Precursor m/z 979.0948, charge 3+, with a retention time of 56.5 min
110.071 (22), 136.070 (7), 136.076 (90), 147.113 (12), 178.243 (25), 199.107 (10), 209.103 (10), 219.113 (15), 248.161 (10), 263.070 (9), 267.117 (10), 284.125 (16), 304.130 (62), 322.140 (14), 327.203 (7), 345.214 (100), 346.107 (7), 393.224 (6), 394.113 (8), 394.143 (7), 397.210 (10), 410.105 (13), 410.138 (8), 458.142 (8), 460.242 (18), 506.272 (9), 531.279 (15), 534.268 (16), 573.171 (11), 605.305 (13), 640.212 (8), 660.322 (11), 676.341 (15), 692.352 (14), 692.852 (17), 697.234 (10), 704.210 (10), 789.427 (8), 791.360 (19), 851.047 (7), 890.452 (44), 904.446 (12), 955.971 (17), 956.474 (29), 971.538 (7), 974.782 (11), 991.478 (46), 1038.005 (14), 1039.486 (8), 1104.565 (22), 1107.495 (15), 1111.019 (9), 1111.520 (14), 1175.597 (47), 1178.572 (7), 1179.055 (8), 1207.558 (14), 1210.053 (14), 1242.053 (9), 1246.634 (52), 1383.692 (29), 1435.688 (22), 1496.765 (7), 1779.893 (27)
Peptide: GTYMDM[Oxidation]M[Oxidation]YMPDALHAAISLMEADPTK, 85%; or GTYMDM[Oxidation]MYM[Oxidation]PDALHAAISLMEADPTK, 5%
Elemental formula: C125H195N29O42S5 | Monoisotopic mass: 2934.2618 Da | Precursor mass error: +0.3 ppm | Observed mass: 2934.263 Da
Fragment assignments (best match):
* 110.071 = imm(H)
* 136.076 = imm(Y)
* 147.113 = y1
* 199.107 = internal PT
* 209.103 = internal HA
* 248.161 = y2
* 263.070 = internal DM[Oxidation]
* 284.125 = internal PDA
* 304.130 = b3-H2O
* 322.140 = b3
* 327.203 = y3-H2O
* 345.214 = y3
* 393.224 = internal ALHA
* 394.113 = internal MDM[Oxidation]
* 397.210 = internal PDAL
* 410.105 = internal DM[Oxidation]M[Oxidation]
* 410.138 = internal YMD
* 458.142 = internal M[Oxidation]M[Oxidation]Y
* 460.242 = y4
* 531.279 = y5
* 534.268 = internal PDALH
* 573.171 = internal DM[Oxidation]M[Oxidation]Y
* 605.305 = internal PDALHA
* 660.322 = y6
* 692.352 = y13^2
* 692.852 = y13^2 13C
* 697.234 = b6-H2O
* 791.360 = y7
* 890.452 = y17^2
* 904.446 = y8
* 955.971 = y18^2
* 956.474 = y18^2 13C
* 991.478 = y9
* 1104.565 = y10
* 1111.019 = y20^2
* 1111.520 = y20^2 13C
* 1175.597 = y11
* 1210.053 = y22-CH4SO^2
* 1242.053 = y22^2
* 1246.634 = y12
* 1383.692 = y13
* 1496.765 = y14
* 1779.893 = y17

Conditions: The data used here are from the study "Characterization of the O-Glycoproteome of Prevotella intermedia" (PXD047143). Origin (species): Prevotella intermedia ATCC 25611 = DSM 20706. The sample: strain: ATCC 25611. The protease used was trypsin. MS instrument: Orbitrap Fusion Lumos | fragmentation: HCD.